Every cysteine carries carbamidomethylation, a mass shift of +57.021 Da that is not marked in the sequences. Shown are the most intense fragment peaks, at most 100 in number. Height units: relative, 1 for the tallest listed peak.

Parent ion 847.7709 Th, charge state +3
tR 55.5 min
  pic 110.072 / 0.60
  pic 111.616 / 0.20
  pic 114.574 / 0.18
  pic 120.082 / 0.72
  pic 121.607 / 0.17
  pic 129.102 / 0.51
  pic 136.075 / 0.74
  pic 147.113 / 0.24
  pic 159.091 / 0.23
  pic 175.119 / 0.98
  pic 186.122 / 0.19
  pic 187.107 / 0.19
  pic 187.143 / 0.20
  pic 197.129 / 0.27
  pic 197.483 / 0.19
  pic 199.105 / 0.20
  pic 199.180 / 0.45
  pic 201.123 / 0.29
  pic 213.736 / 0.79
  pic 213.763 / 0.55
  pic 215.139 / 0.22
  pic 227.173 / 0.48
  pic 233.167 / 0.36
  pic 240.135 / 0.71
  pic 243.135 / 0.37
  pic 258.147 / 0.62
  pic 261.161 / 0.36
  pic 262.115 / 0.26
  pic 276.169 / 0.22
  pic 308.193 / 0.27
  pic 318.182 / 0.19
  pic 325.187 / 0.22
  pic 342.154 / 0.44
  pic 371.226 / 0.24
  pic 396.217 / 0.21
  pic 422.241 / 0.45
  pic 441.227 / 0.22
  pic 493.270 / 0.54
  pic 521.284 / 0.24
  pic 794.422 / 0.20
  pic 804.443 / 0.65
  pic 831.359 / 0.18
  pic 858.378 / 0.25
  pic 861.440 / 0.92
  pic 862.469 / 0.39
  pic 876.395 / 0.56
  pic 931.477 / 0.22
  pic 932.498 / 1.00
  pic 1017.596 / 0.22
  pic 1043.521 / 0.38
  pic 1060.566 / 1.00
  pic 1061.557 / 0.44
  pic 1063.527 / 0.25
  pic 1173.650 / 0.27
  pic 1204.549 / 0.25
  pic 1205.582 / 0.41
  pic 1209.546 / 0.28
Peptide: GFHVNYSAPPLNAIQAGPSVQFAR (prob. 0.90)
Theoretical neutral mass: 2540.2924 Da | Share of listed intensity explained: 39% | Bond coverage: 9 of 23 | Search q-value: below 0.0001 | Source protein: N-acetylmuramoyl-L-alanine amidase Rv3717 (Rv3717, I6Y4D2) | Measured neutral mass: 2540.291 Da
Ions assigned: 110.072: imm. H | 120.082: imm. F | 136.075: imm. Y | 175.119: y1 | 325.187: int PLN | 342.154: b3 | 422.241: int PPLN | 441.227: b4 | 521.284: y4 | 804.443: y7 | 858.378: b8-18 | 876.395: b8 | 932.498: y9 | 1043.521: y10-17 | 1060.566: y10 | 1173.650: y11

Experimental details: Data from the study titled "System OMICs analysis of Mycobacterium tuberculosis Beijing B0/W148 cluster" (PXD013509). Species of origin: Mycobacterium tuberculosis. Enzyme: trypsin. MS used: Q Exactive.